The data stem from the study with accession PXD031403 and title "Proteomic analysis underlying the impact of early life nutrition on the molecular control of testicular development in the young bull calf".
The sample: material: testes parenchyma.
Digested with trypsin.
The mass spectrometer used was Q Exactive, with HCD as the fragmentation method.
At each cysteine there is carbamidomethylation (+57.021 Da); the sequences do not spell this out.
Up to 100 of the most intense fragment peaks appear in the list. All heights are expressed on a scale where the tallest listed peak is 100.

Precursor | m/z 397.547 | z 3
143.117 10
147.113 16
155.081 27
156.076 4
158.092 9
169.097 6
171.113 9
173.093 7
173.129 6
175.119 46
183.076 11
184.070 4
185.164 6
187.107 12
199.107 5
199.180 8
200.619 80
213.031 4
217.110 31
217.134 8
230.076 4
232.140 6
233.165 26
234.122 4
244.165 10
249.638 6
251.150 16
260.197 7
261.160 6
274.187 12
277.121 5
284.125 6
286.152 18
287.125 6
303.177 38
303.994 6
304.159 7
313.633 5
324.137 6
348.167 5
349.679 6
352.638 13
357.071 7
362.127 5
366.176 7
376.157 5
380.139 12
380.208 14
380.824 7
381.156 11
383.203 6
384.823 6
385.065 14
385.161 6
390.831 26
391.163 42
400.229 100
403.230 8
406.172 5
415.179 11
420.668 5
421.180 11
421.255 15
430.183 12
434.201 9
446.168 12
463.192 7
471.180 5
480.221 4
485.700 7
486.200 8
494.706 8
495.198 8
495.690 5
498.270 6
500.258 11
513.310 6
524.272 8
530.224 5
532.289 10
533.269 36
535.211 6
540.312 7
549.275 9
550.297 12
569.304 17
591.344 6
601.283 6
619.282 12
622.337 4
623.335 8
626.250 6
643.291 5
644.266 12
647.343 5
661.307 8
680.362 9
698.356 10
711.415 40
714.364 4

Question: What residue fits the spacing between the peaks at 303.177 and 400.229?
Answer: Between the peaks lies a gap of 97.052, matching proline (P), for which the residue mass is 97.053.

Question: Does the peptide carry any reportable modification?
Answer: No, none to report.

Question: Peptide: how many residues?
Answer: Number of residues: 11.

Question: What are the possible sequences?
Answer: {"NDLHPTLPAGR": "99%"}

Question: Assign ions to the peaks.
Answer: 158.092 is y1-NH3, 175.119 is y1, 200.619 is y4²⁺, 230.076 is b2, 232.140 is y2, 286.152 is y3-NH3, 303.177 is y3, 366.176 is DLH internal, 383.203 is y4-NH3, 400.229 is y4, 463.192 is b4-NH3, 480.221 is b4, 513.310 is y5, 711.415 is y7

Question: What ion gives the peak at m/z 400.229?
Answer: m/z 400.229 is labelled y4, which refers to the last 4 residues (PAGR), charge 1+.

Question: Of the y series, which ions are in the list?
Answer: y1, y2, y3, y4, y5 and y7.

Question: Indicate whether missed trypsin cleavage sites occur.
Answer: Zero missed sites.